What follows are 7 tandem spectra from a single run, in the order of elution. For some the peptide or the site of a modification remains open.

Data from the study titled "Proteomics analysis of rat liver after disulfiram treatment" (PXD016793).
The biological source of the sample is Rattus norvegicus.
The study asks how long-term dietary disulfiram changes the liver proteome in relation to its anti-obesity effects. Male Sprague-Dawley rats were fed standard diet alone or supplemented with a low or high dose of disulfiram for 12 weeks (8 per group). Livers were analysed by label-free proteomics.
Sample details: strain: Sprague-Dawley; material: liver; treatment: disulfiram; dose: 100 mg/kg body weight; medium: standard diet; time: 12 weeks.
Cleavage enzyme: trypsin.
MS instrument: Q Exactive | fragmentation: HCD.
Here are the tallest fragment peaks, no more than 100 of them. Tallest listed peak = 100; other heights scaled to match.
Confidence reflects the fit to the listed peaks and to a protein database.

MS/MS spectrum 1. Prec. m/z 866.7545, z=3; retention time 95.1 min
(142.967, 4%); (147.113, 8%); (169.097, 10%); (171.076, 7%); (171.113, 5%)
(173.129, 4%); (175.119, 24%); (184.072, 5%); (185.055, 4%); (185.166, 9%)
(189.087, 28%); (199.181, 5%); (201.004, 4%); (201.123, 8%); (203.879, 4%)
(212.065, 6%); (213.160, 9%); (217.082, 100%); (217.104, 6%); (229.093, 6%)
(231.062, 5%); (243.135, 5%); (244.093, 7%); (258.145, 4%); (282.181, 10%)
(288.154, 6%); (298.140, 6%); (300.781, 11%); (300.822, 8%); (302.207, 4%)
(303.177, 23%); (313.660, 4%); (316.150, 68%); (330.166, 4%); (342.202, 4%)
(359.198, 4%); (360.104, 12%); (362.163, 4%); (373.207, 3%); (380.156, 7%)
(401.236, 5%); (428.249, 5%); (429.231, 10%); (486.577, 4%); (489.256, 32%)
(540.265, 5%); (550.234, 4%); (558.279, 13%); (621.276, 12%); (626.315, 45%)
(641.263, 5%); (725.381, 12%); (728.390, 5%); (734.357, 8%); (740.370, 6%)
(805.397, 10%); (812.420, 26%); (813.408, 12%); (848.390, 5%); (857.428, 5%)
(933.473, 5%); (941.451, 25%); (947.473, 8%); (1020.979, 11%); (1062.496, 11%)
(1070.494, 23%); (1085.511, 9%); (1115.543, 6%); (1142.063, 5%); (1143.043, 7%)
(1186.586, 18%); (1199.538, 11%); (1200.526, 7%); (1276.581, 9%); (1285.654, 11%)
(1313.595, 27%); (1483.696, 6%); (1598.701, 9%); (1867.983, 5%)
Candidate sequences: {"SEVLESLNKDAVNEEESVHWQR": "99%"}
Formula: C110H172N32O41; Precursor mass error: +2.3 ppm; Observed mass: 2597.242 Da
Peak identities: 171.113 [int(AV)]; 173.129 [int(SL-CO)]; 175.119 [y1]; 185.166 [int(VL-CO)]; 189.087 [a2]; 201.123 [int(SL)]; 213.160 [int(VL)]; 217.082 [b2]; 243.135 [int(LE)]; 244.093 [int(NE)]; 288.154 [a3]; 298.140 [b3-H2O]; 303.177 [y2]; 313.660 [y4++]; 316.150 [b3]; 330.166 [int(LES)]; 342.202 [int(EVL)]; 401.236 [a4]; 429.231 [b4]; 489.256 [y3]; 540.265 [b5-H2O]; 558.279 [b5]; 626.315 [y4]; 725.381 [y5]; 740.370 [b7-H2O]; 812.420 [y6]; 941.451 [y7]; 1020.979 [y17++]; 1070.494 [y8]; 1085.511 [y18++]; 1115.543 [b10]; 1142.063 [y19++]; 1186.586 [b11]; 1199.538 [y9]; 1285.654 [b12]; 1313.595 [y10]; 1483.696 [y12]; 1598.701 [y13]

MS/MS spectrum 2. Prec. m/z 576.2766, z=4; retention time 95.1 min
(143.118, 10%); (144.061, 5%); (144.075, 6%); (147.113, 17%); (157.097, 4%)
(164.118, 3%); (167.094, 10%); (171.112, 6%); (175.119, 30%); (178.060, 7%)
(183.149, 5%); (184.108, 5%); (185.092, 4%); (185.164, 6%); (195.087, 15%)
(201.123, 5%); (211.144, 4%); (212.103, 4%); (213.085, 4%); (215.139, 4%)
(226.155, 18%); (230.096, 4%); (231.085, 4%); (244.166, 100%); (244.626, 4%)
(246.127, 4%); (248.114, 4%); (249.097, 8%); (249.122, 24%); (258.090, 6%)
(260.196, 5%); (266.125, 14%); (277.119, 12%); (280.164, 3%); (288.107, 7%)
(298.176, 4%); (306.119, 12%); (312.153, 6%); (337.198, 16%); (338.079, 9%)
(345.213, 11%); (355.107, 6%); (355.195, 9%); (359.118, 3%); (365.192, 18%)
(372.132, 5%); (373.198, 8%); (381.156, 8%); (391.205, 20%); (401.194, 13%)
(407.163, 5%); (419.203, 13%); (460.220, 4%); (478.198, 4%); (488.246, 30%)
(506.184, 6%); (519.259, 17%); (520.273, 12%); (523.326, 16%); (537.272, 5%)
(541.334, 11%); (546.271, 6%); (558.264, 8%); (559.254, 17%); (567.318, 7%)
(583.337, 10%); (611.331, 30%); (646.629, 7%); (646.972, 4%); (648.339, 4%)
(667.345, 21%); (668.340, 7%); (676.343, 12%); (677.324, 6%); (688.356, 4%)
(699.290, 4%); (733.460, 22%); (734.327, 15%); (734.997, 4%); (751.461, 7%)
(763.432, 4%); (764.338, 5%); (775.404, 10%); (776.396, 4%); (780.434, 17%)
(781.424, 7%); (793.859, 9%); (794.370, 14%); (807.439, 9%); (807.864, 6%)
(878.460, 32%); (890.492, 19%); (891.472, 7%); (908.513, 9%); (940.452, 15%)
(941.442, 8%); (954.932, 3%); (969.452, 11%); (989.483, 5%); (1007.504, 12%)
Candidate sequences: unidentified
Observed mass: 2301.077 Da

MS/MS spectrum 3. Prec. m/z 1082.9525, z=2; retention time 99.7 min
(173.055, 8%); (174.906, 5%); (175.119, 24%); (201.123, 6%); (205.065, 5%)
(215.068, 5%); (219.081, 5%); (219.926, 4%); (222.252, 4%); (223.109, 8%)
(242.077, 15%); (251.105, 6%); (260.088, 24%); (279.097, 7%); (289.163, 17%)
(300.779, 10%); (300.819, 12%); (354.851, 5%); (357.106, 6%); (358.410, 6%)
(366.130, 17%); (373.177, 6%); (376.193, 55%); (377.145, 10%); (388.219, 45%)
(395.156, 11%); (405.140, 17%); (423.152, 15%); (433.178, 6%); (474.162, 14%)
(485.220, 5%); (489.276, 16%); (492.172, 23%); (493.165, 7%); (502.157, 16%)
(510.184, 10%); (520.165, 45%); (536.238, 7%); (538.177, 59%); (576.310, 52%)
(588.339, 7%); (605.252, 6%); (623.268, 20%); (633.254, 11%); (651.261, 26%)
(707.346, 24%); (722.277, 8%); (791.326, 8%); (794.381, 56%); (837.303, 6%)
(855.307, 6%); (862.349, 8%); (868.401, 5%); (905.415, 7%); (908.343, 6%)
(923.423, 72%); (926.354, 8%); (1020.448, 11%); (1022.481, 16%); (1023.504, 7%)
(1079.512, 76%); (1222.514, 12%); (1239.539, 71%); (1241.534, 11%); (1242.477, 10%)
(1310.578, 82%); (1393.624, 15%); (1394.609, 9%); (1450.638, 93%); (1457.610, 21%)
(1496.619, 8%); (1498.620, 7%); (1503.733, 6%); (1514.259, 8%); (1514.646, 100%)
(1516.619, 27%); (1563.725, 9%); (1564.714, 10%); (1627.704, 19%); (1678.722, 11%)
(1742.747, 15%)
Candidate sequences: {"N(+0.98)GSYDIGM(+15.99)AC(+57.02)GVESMSLSNR": "99%"}
Formula: C85H137N25O35S3; Precursor mass error: +1.5 ppm; Taxon: Rattus norvegicus; Observed mass: 2163.890 Da
Peak identities: 173.055 [b2]; 175.119 [y1]; 201.123 [int(SL)]; 205.065 [int(GM(+15.99))]; 219.081 [int(M(+15.99)A)]; 242.077 [b3-H2O]; 260.088 [b3]; 279.097 [int(YD)]; 289.163 [y2]; 366.130 [int(SYD)]; 376.193 [y3]; 395.156 [a4]; 405.140 [b4-H2O]; 423.152 [b4]; 433.178 [int(DIGM(+15.99))]; 489.276 [y4]; 510.184 [a5]; 520.165 [b5-H2O]; 538.177 [b5]; 576.310 [y5]; 623.268 [a6]; 633.254 [b6-H2O]; 651.261 [b6]; 707.346 [y6]; 794.381 [y7]; 837.303 [b8-H2O]; 855.307 [b8]; 905.415 [y8-H2O]; 908.343 [b9-H2O]; 923.423 [y8]; 926.354 [b9]; 1022.481 [y9]; 1079.512 [y10]; 1222.514 [y11-NH3]; 1239.539 [y11]; 1242.477 [b12]; 1310.578 [y12]; 1393.624 [y13-CH4SO]; 1450.638 [y14-CH4SO]; 1457.610 [y13]; 1496.619 [y14-H2O]; 1514.646 [y14]; 1563.725 [y15-CH4SO]; 1627.704 [y15]; 1742.747 [y16]

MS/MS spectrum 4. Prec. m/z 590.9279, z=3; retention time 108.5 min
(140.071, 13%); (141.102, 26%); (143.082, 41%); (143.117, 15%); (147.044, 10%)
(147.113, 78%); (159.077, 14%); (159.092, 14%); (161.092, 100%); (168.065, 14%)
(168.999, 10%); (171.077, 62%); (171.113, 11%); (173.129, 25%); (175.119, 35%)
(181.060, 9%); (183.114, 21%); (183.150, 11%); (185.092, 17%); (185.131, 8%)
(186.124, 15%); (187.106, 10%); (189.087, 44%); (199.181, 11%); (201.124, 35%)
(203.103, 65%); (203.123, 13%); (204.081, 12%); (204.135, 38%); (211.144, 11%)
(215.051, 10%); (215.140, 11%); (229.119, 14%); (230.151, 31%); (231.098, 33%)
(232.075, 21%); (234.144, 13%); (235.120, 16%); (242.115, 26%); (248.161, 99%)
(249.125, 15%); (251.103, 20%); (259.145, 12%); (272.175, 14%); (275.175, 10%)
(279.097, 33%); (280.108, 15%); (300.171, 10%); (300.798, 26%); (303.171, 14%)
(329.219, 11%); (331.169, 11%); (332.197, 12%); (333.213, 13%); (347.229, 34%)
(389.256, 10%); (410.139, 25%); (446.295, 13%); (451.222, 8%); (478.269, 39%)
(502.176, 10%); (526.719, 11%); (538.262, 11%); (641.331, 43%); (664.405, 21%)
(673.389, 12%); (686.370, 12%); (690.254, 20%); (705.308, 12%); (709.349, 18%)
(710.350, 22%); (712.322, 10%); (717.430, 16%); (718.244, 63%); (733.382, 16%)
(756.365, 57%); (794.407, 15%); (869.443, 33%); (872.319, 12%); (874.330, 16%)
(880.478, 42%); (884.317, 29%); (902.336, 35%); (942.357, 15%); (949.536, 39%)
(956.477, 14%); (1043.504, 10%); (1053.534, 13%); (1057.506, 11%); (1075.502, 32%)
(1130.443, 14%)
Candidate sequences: {"TSAC(+57.02)FEPSLDYMVTK + a sodium ion in place of a proton (+21.982 Da) (site open)": "90%"}
Taxon: Rattus norvegicus; Observed mass: 1769.762 Da
Peak identities: 147.113 [y1]; 161.092 [a2]; 171.077 [b2-H2O]; 189.087 [b2]; 230.151 [y2-H2O]; 242.115 [b3-H2O]; 248.161 [y2]; 329.219 [y3-H2O]; 347.229 [y3]; 410.139 [int(DYM)]; 478.269 [y4]; 641.331 [y5]; 690.254 [a6]; 718.244 [b6]; 756.365 [y6]; 869.443 [y7]; 884.317 [b8-H2O]; 902.336 [b8]; 956.477 [y8]; 1053.534 [y9]; 1130.443 [b10]

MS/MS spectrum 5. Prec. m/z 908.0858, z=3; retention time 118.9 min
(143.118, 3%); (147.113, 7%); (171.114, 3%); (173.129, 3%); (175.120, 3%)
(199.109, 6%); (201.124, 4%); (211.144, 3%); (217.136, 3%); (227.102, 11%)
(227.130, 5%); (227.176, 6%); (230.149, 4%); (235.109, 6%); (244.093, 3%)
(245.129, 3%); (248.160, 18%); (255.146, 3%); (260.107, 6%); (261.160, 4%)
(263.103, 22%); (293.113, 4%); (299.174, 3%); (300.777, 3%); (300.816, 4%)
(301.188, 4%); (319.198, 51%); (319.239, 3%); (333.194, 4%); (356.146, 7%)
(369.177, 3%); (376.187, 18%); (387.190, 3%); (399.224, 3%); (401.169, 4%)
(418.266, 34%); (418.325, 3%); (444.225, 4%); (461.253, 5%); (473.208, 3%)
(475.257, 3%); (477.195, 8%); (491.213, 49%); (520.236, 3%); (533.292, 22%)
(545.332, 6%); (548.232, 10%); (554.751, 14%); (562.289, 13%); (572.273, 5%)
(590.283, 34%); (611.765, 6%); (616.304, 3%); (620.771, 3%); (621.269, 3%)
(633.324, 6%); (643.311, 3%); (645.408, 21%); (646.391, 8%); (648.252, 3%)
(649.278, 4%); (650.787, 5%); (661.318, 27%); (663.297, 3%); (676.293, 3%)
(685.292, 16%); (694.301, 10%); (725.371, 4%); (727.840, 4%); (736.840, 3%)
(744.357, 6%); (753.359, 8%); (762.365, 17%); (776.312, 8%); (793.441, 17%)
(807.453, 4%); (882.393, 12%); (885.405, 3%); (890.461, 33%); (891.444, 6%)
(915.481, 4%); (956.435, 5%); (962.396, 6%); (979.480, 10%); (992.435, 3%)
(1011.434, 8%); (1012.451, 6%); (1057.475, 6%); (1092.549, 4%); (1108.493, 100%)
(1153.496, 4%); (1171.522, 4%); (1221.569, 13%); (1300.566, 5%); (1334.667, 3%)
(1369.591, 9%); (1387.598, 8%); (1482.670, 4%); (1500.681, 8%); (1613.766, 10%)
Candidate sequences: {"FPTLEHC(+57.02)ATGGESLLPEEYEQWK at M+1": "99%"}
Formula: C122H177N29O40S; Taxon: Rattus norvegicus; Observed mass: 2721.236 Da (M+1 peak)
Peak identities: 147.113 [y1]; 217.136 [a2]; 244.093 [int(GGE)]; 245.129 [b2]; 333.194 [y2]; 356.146 [int(PEE)]; 387.190 [int(GESL)]; 444.225 [y3-NH3]; 461.253 [y3]; 520.236 [b9-H2O++]; 554.751 [y8++]; 648.252 [int(PEEYE)]; 650.787 [b12++]; 685.292 [b13-H2O++]; 694.301 [b13++]; 725.371 [b6]; 753.359 [y5]; 776.312 [int(PEEYEQ)]; 882.393 [y6]; 956.435 [b8]; 1011.434 [y7]; 1057.475 [b9]; 1108.493 [y8]; 1171.522 [b11]; 1221.569 [y9]; 1300.566 [b12]; 1334.667 [y10]; 1369.591 [b13-H2O]; 1387.598 [b13]; 1482.670 [b14-H2O]; 1500.681 [b14]; 1613.766 [b15]

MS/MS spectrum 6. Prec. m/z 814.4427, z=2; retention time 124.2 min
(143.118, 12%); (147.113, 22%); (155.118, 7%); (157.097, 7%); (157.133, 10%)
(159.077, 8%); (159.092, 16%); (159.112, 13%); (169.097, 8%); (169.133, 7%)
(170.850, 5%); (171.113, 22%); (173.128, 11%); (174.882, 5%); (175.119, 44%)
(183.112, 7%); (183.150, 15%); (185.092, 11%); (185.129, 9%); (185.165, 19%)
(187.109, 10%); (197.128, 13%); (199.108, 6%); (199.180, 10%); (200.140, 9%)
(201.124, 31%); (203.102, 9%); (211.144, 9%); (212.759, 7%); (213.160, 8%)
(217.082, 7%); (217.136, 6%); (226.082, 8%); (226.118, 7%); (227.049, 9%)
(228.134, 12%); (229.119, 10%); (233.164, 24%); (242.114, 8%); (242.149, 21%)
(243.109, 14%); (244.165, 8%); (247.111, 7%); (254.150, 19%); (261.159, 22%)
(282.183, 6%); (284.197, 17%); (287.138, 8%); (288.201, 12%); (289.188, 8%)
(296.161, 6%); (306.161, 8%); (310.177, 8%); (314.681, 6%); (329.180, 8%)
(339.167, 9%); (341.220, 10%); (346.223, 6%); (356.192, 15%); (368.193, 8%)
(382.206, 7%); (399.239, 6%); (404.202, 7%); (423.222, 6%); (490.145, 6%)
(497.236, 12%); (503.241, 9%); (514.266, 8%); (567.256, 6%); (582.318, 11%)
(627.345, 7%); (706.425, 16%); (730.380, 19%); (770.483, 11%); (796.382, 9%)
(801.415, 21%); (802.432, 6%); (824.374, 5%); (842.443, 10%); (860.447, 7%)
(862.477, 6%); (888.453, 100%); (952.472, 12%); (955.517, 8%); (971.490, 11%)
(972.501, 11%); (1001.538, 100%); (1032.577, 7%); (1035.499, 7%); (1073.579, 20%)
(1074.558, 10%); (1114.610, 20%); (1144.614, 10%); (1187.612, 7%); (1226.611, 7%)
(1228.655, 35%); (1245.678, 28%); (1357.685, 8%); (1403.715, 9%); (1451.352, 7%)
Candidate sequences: {"ASLQNLLSAS(+27.99)QAQLR": "85%", "other": "15%"}
Formula: C68H118N22O24; Precursor mass error: +1.2 ppm; Taxon: Rattus norvegicus; Observed mass: 1626.871 Da
Peak identities: 159.077 [b2]; 175.119 [y1]; 244.165 [a3]; 254.150 [b3-H2O]; 288.201 [y2]; 329.180 [int(SLQ)]; 341.220 [int(NLL)]; 356.192 [int(LQN)]; 382.206 [b4-H2O]; 399.239 [y3-NH3]; 497.236 [b5-NH3]; 514.266 [b5]; 627.345 [b6]; 730.380 [y6]; 801.415 [y7]; 888.453 [y8]; 1001.538 [y9]; 1114.610 [y10]; 1228.655 [y11]

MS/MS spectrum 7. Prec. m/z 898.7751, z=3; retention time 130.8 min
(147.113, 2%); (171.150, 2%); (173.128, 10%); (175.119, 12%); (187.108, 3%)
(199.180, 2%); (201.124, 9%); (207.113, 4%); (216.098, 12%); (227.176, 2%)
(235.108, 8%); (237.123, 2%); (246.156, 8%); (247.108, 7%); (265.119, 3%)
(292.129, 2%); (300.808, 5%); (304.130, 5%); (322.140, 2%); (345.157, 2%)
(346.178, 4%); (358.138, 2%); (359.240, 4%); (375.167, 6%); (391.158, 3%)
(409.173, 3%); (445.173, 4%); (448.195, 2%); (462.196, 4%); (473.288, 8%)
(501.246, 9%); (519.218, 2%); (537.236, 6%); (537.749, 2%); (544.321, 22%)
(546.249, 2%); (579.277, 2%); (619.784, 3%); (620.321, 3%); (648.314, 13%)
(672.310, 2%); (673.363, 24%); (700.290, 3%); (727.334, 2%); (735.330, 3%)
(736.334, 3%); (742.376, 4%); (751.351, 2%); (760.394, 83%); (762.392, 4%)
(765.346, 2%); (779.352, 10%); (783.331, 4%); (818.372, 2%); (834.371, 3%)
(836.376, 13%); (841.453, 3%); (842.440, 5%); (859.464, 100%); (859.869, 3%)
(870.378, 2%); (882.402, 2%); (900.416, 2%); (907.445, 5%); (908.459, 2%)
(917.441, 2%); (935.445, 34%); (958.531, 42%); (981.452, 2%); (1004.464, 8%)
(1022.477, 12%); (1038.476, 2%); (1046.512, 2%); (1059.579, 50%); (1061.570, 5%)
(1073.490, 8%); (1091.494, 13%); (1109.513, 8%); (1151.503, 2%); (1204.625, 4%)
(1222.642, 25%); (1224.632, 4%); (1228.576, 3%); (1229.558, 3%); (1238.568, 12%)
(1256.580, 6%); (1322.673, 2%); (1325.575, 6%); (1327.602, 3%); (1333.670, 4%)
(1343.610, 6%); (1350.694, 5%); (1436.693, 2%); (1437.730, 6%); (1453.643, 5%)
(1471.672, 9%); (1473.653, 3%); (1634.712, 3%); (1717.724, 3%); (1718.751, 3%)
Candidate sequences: {"SIYHFMGVSSFSQYTVVSEANLAR at M+1": "99%"}
Formula: C121H181N31O37S; Taxon: Rattus norvegicus; Observed mass: 2693.303 Da (M+1 peak)
Peak identities: 173.128 [a2]; 175.119 [y1]; 187.108 [int(VS)]; 201.124 [b2]; 207.113 [int(SF-CO)]; 216.098 [int(SQ)]; 235.108 [int(SF)]; 237.123 [int(YT-CO)]; 246.156 [y2]; 247.108 [int(YT-H2O)]; 265.119 [int(YT)]; 292.129 [int(QY)]; 304.130 [int(SSF-H2O)]; 322.140 [int(SSF)]; 346.178 [b3-H2O]; 359.240 [y3]; 375.167 [int(MGVS)]; 409.173 [int(SSFS)]; 448.195 [int(YHF)]; 473.288 [y4]; 501.246 [b4]; 544.321 [y5]; 546.249 [b10-H2O++]; 619.784 [b11-H2O++]; 620.321 [a5]; 648.314 [b5]; 672.310 [b12++]; 673.363 [y6]; 727.334 [b13-H2O++]; 736.334 [b13++]; 760.394 [y7]; 779.352 [b6]; 818.372 [b7-H2O]; 836.376 [b7]; 841.453 [y8-H2O]; 842.440 [y8-NH3]; 859.464 [y8]; 907.445 [a8]; 917.441 [b8-H2O]; 935.445 [b8]; 958.531 [y9]; 1004.464 [b9-H2O]; 1022.477 [b9]; 1059.579 [y10]; 1091.494 [b10-H2O]; 1109.513 [b10]; 1204.625 [y11-H2O]; 1222.642 [y11]; 1228.576 [a11]; 1238.568 [b11-H2O]; 1256.580 [b11]; 1333.670 [y12-NH3]; 1343.610 [b12]; 1350.694 [y12]; 1437.730 [y13]; 1471.672 [b13]; 1718.751 [b15-NH3]